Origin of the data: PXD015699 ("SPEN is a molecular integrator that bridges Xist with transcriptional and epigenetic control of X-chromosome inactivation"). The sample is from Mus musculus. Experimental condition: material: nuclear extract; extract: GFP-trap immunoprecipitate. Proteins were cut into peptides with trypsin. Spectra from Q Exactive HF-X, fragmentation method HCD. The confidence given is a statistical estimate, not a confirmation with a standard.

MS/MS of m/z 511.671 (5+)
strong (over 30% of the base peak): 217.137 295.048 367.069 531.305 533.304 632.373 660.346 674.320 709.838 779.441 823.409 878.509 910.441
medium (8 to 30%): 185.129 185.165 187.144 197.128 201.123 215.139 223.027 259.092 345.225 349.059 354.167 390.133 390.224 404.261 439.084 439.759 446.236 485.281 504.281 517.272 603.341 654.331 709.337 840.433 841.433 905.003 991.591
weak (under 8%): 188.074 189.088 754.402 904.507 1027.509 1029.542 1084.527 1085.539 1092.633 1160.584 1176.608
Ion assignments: y6 = 779.441, a2 = 217.137, y13+++ = 531.305, y4 = 533.304, y5 = 632.373, y7 = 878.509, y15+++ = 603.341, y3 = 404.261, y8 = 991.591, y7++ = 439.759, y6++ = 390.224, int. MEE = 390.133, y15++ 13C = 905.003, y9 = 1092.633, y15++ = 904.507
Assignment: LMEEIMSEKENKTIVFVETKR, fairly confident, 90%
Molecular formula: C111H188N28O36S2
Theoretical neutral mass: 2553.3182 Da
Intensity explained: 32%
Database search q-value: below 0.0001
Taxon: Mus musculus
Likely interfering peptide: IADFGWSVHAPSSR, charge 3, m/z 510.59; its peaks: b2 = 185.129, y4 = 446.236, y5 = 517.272, y6 = 654.331, y8 = 840.433, b10 = 1084.527